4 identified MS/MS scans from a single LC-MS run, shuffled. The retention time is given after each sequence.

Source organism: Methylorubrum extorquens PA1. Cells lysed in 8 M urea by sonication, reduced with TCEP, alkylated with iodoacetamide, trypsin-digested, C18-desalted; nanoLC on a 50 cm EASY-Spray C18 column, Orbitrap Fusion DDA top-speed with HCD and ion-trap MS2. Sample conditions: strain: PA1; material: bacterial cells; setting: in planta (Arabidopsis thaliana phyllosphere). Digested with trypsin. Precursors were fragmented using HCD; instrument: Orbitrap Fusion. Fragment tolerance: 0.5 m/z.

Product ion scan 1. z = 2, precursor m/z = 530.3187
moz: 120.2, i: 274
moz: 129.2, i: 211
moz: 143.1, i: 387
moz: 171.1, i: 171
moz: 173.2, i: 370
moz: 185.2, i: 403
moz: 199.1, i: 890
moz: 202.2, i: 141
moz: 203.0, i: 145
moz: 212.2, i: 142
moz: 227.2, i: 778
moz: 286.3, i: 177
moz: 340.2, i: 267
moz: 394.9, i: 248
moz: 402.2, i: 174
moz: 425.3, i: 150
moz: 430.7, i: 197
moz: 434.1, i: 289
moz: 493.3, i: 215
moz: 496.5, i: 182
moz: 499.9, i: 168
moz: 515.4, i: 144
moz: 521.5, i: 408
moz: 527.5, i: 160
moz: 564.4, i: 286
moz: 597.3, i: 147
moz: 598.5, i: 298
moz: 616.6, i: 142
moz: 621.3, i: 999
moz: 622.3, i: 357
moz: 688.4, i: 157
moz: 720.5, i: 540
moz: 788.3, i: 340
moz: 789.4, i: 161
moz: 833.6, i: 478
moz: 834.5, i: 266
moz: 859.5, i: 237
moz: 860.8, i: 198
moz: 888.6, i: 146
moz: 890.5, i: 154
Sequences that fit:
1) LILVGAGGFGR (confidence 99%)
Matched peaks:
moz: 120.2, i: 274, id: Imm-F
moz: 129.2, i: 211, id: ?
moz: 143.1, i: 387, id: ?
moz: 171.1, i: 171, id: ?
moz: 173.2, i: 370, id: ?
moz: 185.2, i: 403, id: ?
moz: 199.1, i: 890, id: a2
moz: 202.2, i: 141, id: ?
moz: 203.0, i: 145, id: ?
moz: 212.2, i: 142, id: ?
moz: 227.2, i: 778, id: b2
moz: 286.3, i: 177, id: ?
moz: 340.2, i: 267, id: b3
moz: 394.9, i: 248, id: ?
moz: 402.2, i: 174, id: ?
moz: 425.3, i: 150, id: ?
moz: 430.7, i: 197, id: ?
moz: 434.1, i: 289, id: ?
moz: 493.3, i: 215, id: y5
moz: 496.5, i: 182, id: b5
moz: 499.9, i: 168, id: ?
moz: 515.4, i: 144, id: ?
moz: 521.5, i: 408, id: prec-H2O++
moz: 527.5, i: 160, id: ?
moz: 564.4, i: 286, id: y6
moz: 597.3, i: 147, id: ?
moz: 598.5, i: 298, id: ?
moz: 616.6, i: 142, id: ?
moz: 621.3, i: 999, id: y7
moz: 622.3, i: 357, id: y7 iso1
moz: 688.4, i: 157, id: ?
moz: 720.5, i: 540, id: y8
moz: 788.3, i: 340, id: ?
moz: 789.4, i: 161, id: ?
moz: 833.6, i: 478, id: y9
moz: 834.5, i: 266, id: y9 iso1
moz: 859.5, i: 237, id: ?
moz: 860.8, i: 198, id: ?
moz: 888.6, i: 146, id: ?
moz: 890.5, i: 154, id: ?
Eluted at 64.9 min

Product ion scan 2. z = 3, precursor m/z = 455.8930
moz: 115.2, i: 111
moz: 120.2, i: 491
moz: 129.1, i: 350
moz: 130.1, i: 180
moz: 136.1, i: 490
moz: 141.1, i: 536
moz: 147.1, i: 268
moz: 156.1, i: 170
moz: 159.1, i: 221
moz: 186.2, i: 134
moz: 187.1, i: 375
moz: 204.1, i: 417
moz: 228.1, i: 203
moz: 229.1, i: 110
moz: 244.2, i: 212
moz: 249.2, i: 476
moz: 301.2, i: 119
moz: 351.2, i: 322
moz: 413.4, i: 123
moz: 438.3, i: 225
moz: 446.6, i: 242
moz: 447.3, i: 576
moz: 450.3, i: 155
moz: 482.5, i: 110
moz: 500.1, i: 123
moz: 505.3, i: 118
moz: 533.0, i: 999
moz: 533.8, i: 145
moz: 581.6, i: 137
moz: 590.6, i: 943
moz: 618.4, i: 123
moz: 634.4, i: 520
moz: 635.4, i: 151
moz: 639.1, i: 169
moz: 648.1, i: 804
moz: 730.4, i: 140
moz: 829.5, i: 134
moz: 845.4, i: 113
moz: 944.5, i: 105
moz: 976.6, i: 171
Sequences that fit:
1) ADDTRVEEVFGK (confidence 99%)
Matched peaks:
moz: 115.2, i: 111, id: ?
moz: 120.2, i: 491, id: Imm-F
moz: 129.1, i: 350, id: y1-H2O
moz: 130.1, i: 180, id: ?
moz: 136.1, i: 490, id: ?
moz: 141.1, i: 536, id: ?
moz: 147.1, i: 268, id: y1
moz: 156.1, i: 170, id: ?
moz: 159.1, i: 221, id: a2
moz: 186.2, i: 134, id: y2-H2O
moz: 187.1, i: 375, id: b2
moz: 204.1, i: 417, id: y2
moz: 228.1, i: 203, id: ?
moz: 229.1, i: 110, id: ?
moz: 244.2, i: 212, id: ?
moz: 249.2, i: 476, id: ?
moz: 301.2, i: 119, id: ?
moz: 351.2, i: 322, id: y3
moz: 413.4, i: 123, id: ?
moz: 438.3, i: 225, id: ?
moz: 446.6, i: 242, id: ?
moz: 447.3, i: 576, id: ?
moz: 450.3, i: 155, id: y4
moz: 482.5, i: 110, id: y8++
moz: 500.1, i: 123, id: ?
moz: 505.3, i: 118, id: ?
moz: 533.0, i: 999, id: y9++
moz: 533.8, i: 145, id: ?
moz: 581.6, i: 137, id: ?
moz: 590.6, i: 943, id: y10++
moz: 618.4, i: 123, id: ?
moz: 634.4, i: 520, id: ?
moz: 635.4, i: 151, id: ?
moz: 639.1, i: 169, id: y11-H2O++
moz: 648.1, i: 804, id: y11++
moz: 730.4, i: 140, id: ?
moz: 829.5, i: 134, id: ?
moz: 845.4, i: 113, id: ?
moz: 944.5, i: 105, id: ?
moz: 976.6, i: 171, id: ?
Eluted at 40.4 min

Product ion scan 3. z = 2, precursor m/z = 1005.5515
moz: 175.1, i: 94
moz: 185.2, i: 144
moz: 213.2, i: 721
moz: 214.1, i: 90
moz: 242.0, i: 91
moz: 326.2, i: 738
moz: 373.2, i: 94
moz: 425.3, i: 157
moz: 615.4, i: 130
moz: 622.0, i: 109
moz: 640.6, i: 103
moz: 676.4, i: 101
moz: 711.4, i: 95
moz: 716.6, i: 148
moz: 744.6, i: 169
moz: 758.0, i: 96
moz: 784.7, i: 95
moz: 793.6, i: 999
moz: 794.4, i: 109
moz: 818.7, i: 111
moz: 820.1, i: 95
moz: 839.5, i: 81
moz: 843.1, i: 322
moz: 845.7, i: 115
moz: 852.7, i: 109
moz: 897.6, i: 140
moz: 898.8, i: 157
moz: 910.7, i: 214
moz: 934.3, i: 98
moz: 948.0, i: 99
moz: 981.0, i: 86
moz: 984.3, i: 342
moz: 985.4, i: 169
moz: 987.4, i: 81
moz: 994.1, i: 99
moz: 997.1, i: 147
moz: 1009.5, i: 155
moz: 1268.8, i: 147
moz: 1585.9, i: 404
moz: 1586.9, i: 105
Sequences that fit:
1) VIIVPGYGMAVAQAQHSLR (confidence 99%)
Matched peaks:
moz: 175.1, i: 94, id: y1
moz: 185.2, i: 144, id: a2
moz: 213.2, i: 721, id: b2
moz: 214.1, i: 90, id: ?
moz: 242.0, i: 91, id: ?
moz: 326.2, i: 738, id: b3
moz: 373.2, i: 94, id: ?
moz: 425.3, i: 157, id: b4
moz: 615.4, i: 130, id: ?
moz: 622.0, i: 109, id: ?
moz: 640.6, i: 103, id: y5
moz: 676.4, i: 101, id: ?
moz: 711.4, i: 95, id: y6
moz: 716.6, i: 148, id: y13++
moz: 744.6, i: 169, id: ?
moz: 758.0, i: 96, id: ?
moz: 784.7, i: 95, id: y15-H2O++
moz: 793.6, i: 999, id: y15++
moz: 794.4, i: 109, id: ?
moz: 818.7, i: 111, id: b16++
moz: 820.1, i: 95, id: ?
moz: 839.5, i: 81, id: y7
moz: 843.1, i: 322, id: y16++
moz: 845.7, i: 115, id: ?
moz: 852.7, i: 109, id: ?
moz: 897.6, i: 140, id: ?
moz: 898.8, i: 157, id: ?
moz: 910.7, i: 214, id: y8
moz: 934.3, i: 98, id: ?
moz: 948.0, i: 99, id: ?
moz: 981.0, i: 86, id: ?
moz: 984.3, i: 342, id: ?
moz: 985.4, i: 169, id: ?
moz: 987.4, i: 81, id: ?
moz: 994.1, i: 99, id: ?
moz: 997.1, i: 147, id: ?
moz: 1009.5, i: 155, id: y9
moz: 1268.8, i: 147, id: y12
moz: 1585.9, i: 404, id: y15
moz: 1586.9, i: 105, id: y15 iso1
Eluted at 68.7 min

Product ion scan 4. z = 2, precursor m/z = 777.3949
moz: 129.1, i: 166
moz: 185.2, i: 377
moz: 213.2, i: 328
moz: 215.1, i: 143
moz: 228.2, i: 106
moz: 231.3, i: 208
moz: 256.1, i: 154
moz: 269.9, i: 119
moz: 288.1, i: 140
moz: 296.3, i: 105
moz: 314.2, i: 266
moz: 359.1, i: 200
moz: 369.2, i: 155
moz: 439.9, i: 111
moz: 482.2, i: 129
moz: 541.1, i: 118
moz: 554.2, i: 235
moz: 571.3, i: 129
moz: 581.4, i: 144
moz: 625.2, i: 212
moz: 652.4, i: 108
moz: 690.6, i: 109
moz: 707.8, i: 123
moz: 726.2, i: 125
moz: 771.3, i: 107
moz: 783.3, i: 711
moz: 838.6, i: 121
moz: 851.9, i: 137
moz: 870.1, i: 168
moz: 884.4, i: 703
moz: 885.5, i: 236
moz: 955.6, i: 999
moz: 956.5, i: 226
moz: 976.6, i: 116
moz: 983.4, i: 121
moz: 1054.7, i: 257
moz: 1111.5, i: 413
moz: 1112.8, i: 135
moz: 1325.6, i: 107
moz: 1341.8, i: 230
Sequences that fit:
1) VLTEGVATGTATYDR (confidence 99%)
Matched peaks:
moz: 129.1, i: 166, id: ?
moz: 185.2, i: 377, id: a2
moz: 213.2, i: 328, id: b2
moz: 215.1, i: 143, id: ?
moz: 228.2, i: 106, id: ?
moz: 231.3, i: 208, id: ?
moz: 256.1, i: 154, id: ?
moz: 269.9, i: 119, id: ?
moz: 288.1, i: 140, id: ?
moz: 296.3, i: 105, id: b3-H2O
moz: 314.2, i: 266, id: b3
moz: 359.1, i: 200, id: ?
moz: 369.2, i: 155, id: ?
moz: 439.9, i: 111, id: ?
moz: 482.2, i: 129, id: b5-H2O
moz: 541.1, i: 118, id: ?
moz: 554.2, i: 235, id: y4
moz: 571.3, i: 129, id: a6
moz: 581.4, i: 144, id: b6-H2O
moz: 625.2, i: 212, id: y5
moz: 652.4, i: 108, id: b7-H2O
moz: 690.6, i: 109, id: ?
moz: 707.8, i: 123, id: ?
moz: 726.2, i: 125, id: y6
moz: 771.3, i: 107, id: b8
moz: 783.3, i: 711, id: y7
moz: 838.6, i: 121, id: ?
moz: 851.9, i: 137, id: ?
moz: 870.1, i: 168, id: ?
moz: 884.4, i: 703, id: y8
moz: 885.5, i: 236, id: y8 iso1
moz: 955.6, i: 999, id: y9
moz: 956.5, i: 226, id: y9 iso1
moz: 976.6, i: 116, id: ?
moz: 983.4, i: 121, id: ?
moz: 1054.7, i: 257, id: y10
moz: 1111.5, i: 413, id: y11
moz: 1112.8, i: 135, id: ?
moz: 1325.6, i: 107, id: ?
moz: 1341.8, i: 230, id: y13
Eluted at 42.6 min